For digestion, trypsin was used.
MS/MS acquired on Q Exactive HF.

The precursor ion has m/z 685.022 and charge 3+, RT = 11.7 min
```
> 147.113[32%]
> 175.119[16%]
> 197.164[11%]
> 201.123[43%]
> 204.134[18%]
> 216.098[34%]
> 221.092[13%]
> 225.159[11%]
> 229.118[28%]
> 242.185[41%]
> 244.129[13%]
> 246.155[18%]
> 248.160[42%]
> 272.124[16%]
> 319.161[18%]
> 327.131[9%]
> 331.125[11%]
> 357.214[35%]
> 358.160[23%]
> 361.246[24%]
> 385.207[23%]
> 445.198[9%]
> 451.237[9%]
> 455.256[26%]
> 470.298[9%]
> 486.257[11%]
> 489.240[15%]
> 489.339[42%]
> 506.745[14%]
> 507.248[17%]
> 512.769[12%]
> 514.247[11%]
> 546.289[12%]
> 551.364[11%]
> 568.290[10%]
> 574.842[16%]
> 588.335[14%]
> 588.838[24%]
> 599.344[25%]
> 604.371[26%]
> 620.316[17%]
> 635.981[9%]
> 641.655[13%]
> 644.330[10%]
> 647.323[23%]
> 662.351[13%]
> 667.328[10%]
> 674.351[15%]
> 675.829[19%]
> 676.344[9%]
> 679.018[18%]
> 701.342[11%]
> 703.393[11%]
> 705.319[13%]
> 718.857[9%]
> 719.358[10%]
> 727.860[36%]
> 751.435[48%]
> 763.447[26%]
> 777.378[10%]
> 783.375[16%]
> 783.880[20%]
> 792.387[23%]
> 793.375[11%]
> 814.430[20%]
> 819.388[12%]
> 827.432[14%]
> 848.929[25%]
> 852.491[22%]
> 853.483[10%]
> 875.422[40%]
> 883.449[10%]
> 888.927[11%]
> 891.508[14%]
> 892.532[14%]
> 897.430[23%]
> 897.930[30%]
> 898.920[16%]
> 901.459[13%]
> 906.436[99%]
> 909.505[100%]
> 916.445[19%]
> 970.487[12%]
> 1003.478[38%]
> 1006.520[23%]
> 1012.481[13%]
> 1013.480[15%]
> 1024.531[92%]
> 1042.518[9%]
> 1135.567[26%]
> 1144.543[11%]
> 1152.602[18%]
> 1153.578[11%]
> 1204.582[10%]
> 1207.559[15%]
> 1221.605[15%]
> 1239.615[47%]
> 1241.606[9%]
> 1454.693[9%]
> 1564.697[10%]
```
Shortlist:
  LKDLESQSQDGTFDKLTK 99%
Modified residues: none | Formula: C88H145N23O33 | Calculated mass: 2052.0375 Da | Share of listed intensity explained: 67% | Observed mass: 2052.044 Da
Annotation:
147.113  y1
201.123  internal DL-CO
216.098  internal SQ
225.159  b2-NH3
229.118  internal DL
242.185  b2
244.129  internal KD
248.160  y2
331.125  internal SQD
357.214  b3
358.160  internal DLE
361.246  y3
451.237  b8^2+
455.256  y8^2+
470.298  b4
486.257  internal KDLE
489.339  y4
506.745  b9-NH3^2+
512.769  y9^2+
568.290  y10-NH3^2+
599.344  b5
604.371  y5
620.316  y11^2+
647.323  y17^3+
675.829  y12-NH3^2+
679.018  parent-H2O^3+
718.857  y13-H2O^2+
719.358  y13-H2O^2+ isotope
727.860  y13^2+
751.435  y6
783.375  y14-H2O^2+
783.880  y14-H2O^2+ isotope
792.387  y14^2+
814.430  b7
848.929  y15^2+
852.491  y7
883.449  b8-H2O
897.430  y16-H2O^2+
897.930  y16-NH3^2+
901.459  b8
906.436  y16^2+
909.505  y8
970.487  y17^2+
1006.520  y9-H2O
1012.481  b9-NH3
1013.480  b9-NH3 isotope
1024.531  y9
1135.567  y10-NH3
1144.543  b10
1152.602  y10
1221.605  y11-H2O
1239.615  y11
1564.697  b14